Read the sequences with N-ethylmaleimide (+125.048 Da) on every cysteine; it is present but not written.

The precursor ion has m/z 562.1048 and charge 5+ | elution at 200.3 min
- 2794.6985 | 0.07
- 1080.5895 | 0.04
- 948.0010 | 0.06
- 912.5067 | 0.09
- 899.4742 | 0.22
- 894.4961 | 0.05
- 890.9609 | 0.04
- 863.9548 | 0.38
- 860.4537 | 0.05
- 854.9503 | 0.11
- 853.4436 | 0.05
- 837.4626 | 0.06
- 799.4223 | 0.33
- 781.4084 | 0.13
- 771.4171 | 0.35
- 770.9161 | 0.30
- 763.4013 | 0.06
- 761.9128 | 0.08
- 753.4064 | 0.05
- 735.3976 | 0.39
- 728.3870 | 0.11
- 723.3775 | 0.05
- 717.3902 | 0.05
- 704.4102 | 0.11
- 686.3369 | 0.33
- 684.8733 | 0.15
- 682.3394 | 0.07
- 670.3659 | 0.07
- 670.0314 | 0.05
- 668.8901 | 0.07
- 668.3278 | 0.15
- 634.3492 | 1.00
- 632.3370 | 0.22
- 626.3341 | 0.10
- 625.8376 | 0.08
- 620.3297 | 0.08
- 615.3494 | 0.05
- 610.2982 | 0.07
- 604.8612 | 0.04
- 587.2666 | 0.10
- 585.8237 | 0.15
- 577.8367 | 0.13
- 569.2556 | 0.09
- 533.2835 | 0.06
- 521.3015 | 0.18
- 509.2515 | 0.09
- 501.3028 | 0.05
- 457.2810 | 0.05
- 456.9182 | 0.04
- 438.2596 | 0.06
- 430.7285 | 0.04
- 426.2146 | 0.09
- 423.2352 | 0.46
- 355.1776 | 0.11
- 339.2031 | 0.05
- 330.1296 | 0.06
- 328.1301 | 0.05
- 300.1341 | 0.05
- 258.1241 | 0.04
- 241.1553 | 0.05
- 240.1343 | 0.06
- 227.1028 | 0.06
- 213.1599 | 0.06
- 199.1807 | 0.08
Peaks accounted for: 521.3015 [y(8)^2] | 585.8237 [y(9)^2] | 634.3492 [y(10)^2] | 423.2352 [y(10)^3] | 684.8733 [y(11)^2] | 456.9182 [y(11)^3] | 735.3976 [y(12)^2] | 770.9161 [y(13)^2] | 863.9548 [y(14)^2] | 899.4742 [y(15)^2] | 948.0010 [y(16)^2] | 632.3370 [y(16)^3] | 670.0314 [y(17)^3] | 587.2666 [b(5)] | 686.3369 [b(6)] | 799.4223 [b(7)] | 912.5067 [b(8)] | 1080.5895 [b(10)] | 625.8376 [y(10)-NH3^2] | 761.9128 [y(13)-H2O^2] | 854.9503 [y(14)-H2O^2] | 890.9609 [y(15)-NH3^2] | 240.1343 [b(2)-H2O] | 339.2031 [b(3)-H2O] | 569.2556 [b(5)-H2O] | 668.3278 [b(6)-H2O] | 781.4084 [b(7)-H2O] | 894.4961 [b(8)-H2O] | 213.1599 [internal-VI] | 227.1028 [internal-PE] | 258.1241 [internal-AW] | 330.1296 [internal-VDD] | 355.1776 [internal-PAW] | 426.2146 [internal-PAWA] | 626.3341 [y(10)-NH3^2 isotope] | 670.3659 [y(17)^3 isotope] | 771.4171 [y(13)^2 isotope]
Assignment: EKVDDVILPAWATTPEEFIAIHRR (prob. 99%)
Modifications: none; Chemical formula: C128H200N34O37; Calculated mass: 2805.4814 Da; Precursor error: +2.2 ppm; Cleavages seen: 12 of 23; From protein: Uncharacterized protein, isoform C (CG1295, M9MRV7); Location: 2248-2271; Precursor neutral mass: 2805.488 Da; Residues the ladder does not order: E1-D5, E17-R24

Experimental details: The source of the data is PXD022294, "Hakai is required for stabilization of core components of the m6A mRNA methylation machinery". Origin (species): Drosophila melanogaster. Conditions of this sample: strain: S2R+; material: cells; genotype: control knockdown (lacZ dsRNA). Protein digestion was performed with trypsin. Fragmentation by HCD; spectra measured on Q Exactive Plus.